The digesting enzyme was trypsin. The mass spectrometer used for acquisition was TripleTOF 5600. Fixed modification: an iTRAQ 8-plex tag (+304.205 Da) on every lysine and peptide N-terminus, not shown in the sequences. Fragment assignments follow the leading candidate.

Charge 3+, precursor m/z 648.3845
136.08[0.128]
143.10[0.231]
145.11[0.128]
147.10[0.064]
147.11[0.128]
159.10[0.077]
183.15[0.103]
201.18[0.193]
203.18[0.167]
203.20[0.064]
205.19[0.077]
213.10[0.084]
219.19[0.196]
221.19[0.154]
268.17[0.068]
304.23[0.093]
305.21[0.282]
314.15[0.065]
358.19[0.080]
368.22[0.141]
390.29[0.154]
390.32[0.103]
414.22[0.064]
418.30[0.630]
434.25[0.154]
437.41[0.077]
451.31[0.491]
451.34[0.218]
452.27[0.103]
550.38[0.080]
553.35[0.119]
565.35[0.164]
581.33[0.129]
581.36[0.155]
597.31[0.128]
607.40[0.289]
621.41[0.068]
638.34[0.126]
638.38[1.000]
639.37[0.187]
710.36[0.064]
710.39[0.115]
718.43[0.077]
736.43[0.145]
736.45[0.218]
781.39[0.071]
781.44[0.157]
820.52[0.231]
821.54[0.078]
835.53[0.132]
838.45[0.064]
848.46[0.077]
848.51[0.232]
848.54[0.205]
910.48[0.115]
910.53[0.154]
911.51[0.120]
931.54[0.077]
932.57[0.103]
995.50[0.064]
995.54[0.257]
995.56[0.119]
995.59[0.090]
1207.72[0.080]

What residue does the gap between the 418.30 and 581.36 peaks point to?
It works out to 163.06, which fits tyrosine (Y) (residue mass 163.06).

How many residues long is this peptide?
12 residues long.

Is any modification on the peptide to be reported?
Yes. Modification entry: oxidation on M6.

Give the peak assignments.
451.31	y1
550.38	y2
607.40	y3
736.45	y4
835.53	y5
418.30	b1
581.36	b2
638.38	b3
848.51	b5
995.56	b6
1207.72	b8
718.43	y4-H2O
931.54	y6-NH3
390.29	a1
553.35	a2
820.52	a5
268.17	int(GPL)
136.08	Imm-Y
305.21	intact tag

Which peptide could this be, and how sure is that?
1) IYGPLM[Oxidation]IVEGVK 99%

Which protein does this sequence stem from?
A-type ATP synthase subunit B (atpB, A0A097QSI9), residues 12 to 23.

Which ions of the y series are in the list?
y1, y2, y3, y4 and y5.

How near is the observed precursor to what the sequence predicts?
The calculated m/z equals 648.3880; accordingly, the error equals -5.5 ppm.